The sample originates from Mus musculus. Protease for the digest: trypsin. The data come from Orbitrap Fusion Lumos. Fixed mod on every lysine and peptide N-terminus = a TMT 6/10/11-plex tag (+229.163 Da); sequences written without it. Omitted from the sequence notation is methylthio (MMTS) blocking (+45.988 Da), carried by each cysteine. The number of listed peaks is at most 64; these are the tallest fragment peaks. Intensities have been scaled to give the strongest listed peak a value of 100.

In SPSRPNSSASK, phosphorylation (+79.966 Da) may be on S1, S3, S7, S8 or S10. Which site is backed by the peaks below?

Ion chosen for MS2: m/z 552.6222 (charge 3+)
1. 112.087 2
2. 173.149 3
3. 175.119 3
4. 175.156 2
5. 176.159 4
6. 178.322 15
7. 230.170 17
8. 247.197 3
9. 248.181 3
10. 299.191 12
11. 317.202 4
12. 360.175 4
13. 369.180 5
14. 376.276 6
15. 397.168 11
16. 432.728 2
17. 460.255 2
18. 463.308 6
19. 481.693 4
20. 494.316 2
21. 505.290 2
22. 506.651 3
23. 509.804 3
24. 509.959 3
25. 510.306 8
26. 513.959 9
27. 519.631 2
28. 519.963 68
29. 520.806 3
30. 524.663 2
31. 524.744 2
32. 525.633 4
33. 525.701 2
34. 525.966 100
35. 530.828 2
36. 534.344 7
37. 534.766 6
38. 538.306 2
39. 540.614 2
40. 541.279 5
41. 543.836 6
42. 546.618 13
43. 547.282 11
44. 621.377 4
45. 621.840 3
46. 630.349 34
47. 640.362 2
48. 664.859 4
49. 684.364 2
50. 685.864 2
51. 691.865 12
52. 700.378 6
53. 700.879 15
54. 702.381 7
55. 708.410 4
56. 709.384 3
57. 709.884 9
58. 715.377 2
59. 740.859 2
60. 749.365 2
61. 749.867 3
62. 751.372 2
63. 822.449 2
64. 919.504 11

The modification is placed on S1, which gives S[Phospho]PSRPNSSASK. S1 fits b1 at 397.168 and y10²⁺ at 630.349; the alternative, S3, fails to. Compatible with b1 at 397.168, y10²⁺ at 630.349 and y7 at 919.504: S1. Not compatible: S7. S1 fits b1 at 397.168, y10²⁺ at 630.349 and y7 at 919.504; the alternative, S8, fails to.

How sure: 99%
Fragment annotation: 112.087 immonium R-NH3; 230.170 cleaved tag; 360.175 b4-H2O²⁺; 369.180 b4²⁺; 376.276 y1; 397.168 b1; 460.255 y7²⁺; 463.308 y2; 519.963 precursor-H3PO4³⁺; 534.344 y3; 538.306 y8²⁺; 546.618 precursor-H2O³⁺; 621.377 y4; 621.840 y10-NH3²⁺; 630.349 y10²⁺; 708.410 y5; 822.449 y6; 919.504 y7